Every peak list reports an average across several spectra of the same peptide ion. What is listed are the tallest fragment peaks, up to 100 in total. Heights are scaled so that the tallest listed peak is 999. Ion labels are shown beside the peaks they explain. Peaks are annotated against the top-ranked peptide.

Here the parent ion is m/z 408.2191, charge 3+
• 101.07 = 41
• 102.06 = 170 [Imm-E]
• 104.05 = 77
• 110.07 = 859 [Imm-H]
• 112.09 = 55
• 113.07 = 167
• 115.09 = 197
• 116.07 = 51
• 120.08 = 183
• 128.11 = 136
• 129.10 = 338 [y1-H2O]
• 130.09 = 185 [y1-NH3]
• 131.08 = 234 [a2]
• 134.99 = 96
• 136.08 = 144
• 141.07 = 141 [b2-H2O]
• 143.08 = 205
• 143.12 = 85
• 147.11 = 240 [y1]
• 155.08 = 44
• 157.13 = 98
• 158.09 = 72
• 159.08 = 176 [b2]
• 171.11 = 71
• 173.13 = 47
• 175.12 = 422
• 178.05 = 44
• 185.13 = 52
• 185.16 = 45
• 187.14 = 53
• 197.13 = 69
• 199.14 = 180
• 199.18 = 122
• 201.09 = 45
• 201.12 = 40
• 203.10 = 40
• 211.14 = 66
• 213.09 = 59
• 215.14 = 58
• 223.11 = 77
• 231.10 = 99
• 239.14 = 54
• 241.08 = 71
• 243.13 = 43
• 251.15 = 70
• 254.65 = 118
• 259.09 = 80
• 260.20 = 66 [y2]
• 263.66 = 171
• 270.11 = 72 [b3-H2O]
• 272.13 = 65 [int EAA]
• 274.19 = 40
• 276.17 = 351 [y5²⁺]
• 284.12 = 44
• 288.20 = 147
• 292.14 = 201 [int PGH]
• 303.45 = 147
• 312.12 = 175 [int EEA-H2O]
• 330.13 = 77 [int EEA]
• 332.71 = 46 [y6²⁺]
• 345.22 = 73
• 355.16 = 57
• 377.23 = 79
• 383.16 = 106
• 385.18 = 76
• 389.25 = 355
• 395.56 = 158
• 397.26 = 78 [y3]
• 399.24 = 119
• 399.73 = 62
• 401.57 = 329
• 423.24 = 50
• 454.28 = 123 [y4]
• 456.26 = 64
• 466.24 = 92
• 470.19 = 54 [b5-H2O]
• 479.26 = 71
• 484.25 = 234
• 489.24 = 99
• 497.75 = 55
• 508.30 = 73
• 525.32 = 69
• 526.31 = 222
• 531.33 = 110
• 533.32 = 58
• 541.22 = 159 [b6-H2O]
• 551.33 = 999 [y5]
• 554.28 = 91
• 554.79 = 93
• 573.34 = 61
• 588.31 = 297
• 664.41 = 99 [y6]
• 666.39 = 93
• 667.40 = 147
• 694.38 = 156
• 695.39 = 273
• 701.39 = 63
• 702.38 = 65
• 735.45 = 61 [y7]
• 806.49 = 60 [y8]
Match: GTEEAALPGHLK 99%
PTMs: none | Chemical formula: C53H87N15O18 | Backbone bonds with an ion: 9 of 11 | Stretches of unproven order: G1-T2

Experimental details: The sample material stems from Escherichia coli. Fragmentation was carried out by HCD.